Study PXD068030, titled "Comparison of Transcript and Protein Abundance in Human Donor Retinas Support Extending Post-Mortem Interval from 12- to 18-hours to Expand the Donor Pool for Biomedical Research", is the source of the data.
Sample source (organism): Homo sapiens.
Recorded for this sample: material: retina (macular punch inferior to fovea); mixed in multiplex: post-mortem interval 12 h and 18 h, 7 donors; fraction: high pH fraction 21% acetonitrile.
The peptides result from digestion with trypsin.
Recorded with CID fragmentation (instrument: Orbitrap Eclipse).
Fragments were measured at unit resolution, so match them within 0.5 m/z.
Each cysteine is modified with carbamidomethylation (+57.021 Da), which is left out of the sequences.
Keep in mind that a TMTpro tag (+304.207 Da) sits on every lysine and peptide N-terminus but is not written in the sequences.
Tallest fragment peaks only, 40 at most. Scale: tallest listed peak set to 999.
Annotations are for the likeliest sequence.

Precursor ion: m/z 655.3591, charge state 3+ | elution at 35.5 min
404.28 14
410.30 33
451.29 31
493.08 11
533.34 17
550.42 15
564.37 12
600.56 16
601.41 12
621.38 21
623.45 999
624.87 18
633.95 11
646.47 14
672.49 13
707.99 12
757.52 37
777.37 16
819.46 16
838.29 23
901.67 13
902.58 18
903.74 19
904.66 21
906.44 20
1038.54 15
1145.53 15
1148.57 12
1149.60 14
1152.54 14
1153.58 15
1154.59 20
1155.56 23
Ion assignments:
451.29	y1 +K
410.30	y5^2
1149.60	y8 +ESN
623.45	y9^2 +P
621.38	b4
1145.53	b9
757.52	b13^2
Putative peptide: TSGAPPESNPGDVK (0.99)
Intensity explained: 74%; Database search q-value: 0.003; Source protein: Neurofascin (NFASC, O94856); Protein's organism: Homo sapiens